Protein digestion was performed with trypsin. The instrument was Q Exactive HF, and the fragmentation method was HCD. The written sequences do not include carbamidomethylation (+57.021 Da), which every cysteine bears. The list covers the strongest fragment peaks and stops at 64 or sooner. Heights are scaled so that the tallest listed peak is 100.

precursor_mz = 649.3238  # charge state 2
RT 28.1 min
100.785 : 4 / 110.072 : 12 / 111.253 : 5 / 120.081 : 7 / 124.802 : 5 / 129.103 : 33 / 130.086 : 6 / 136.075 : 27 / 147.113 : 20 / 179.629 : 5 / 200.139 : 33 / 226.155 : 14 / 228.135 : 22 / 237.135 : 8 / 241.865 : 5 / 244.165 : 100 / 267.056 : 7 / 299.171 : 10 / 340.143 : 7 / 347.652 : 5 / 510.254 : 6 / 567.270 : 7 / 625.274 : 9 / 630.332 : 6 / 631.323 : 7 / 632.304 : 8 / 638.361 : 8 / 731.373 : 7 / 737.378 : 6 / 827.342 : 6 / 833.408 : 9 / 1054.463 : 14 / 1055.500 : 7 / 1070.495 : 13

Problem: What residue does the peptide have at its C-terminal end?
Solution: Lysine [K].

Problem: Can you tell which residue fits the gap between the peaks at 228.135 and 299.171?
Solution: It works out to 71.036, which fits alanine (A) (residue mass 71.037).

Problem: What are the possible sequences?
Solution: NIAMHVAAMDPK
Chance of being right: 0.99
Alternatives: n/a

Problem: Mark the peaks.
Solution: y1 147.113, y2 244.165, y6 632.304, y7 731.373, y10 1070.495, b2 228.135, b3 299.171, b5 567.270, b7 737.378, b10 1054.463, y1-H2O 129.103, y1-NH3 130.086, y2-H2O 226.155, a2 200.139, internal HV 237.135, internal AMH 340.143, Imm-H 110.072

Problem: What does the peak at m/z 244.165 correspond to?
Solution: The ion y2 gives the peak at m/z 244.165; it corresponds to the last 2 residues (PK), charge 1+.